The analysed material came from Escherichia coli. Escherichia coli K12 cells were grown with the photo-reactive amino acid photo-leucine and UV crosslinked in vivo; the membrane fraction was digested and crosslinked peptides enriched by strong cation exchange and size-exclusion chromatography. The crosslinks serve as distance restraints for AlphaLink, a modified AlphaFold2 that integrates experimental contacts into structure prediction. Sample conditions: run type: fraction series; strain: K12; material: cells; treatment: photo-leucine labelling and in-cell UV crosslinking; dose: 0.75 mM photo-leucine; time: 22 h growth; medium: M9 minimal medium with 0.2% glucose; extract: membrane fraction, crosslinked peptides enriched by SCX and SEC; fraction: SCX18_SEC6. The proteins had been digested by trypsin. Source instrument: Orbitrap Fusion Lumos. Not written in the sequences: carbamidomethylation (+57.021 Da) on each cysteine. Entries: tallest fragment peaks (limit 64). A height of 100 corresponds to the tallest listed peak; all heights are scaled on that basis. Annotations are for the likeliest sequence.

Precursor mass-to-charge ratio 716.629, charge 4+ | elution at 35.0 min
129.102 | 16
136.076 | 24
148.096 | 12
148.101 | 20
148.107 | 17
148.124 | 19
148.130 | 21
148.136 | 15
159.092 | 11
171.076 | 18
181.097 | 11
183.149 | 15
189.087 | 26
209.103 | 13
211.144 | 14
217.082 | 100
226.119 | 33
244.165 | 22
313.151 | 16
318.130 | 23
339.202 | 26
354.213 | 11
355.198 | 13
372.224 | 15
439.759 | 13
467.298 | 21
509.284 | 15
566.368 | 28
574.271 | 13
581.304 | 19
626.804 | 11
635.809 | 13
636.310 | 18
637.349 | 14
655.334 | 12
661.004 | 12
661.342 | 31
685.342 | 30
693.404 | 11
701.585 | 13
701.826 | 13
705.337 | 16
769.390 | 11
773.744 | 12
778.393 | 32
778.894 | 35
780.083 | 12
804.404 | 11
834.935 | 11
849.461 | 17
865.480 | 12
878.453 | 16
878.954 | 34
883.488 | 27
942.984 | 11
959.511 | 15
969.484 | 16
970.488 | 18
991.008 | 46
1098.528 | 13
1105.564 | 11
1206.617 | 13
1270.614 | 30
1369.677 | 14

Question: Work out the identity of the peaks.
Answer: 217.082: b2, 991.008: y18^2, 778.894: y14^2 M+1, 878.954: y16^2 M+1, 226.119: internal PQ, 778.393: y14^2, 685.342: y12^2, 1270.614: y11, 566.368: internal PIQKV, 883.488: b8, 339.202: internal PIQ, 189.087: a2, 318.130: b3, 244.165: y2, 467.298: internal PIQK, 636.310: y11^2 M+1, 970.488: y8 M+1, 849.461: y23^3, 129.102: y1-18, 878.453: y16^2, 969.484: y8, 313.151: internal PQS, 509.284: y4, 372.224: y3, 183.149: internal PI-28, 1369.677: y12, 211.144: internal PI, 637.349: y23^4, 1098.528: y9, 355.198: y3-17, 635.809: y11^2, 1206.617: y11-64, 661.004: y18^3, 865.480: b8-18, 834.935: y15^2, 769.390: y14-18^2, 1105.564: y10-64, 693.404: y6, 626.804: y11-18^2, 354.213: y3-18

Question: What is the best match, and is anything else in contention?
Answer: TDTPIQKVPQSISVVTAEEM(+15.99)ALHQPK (very high)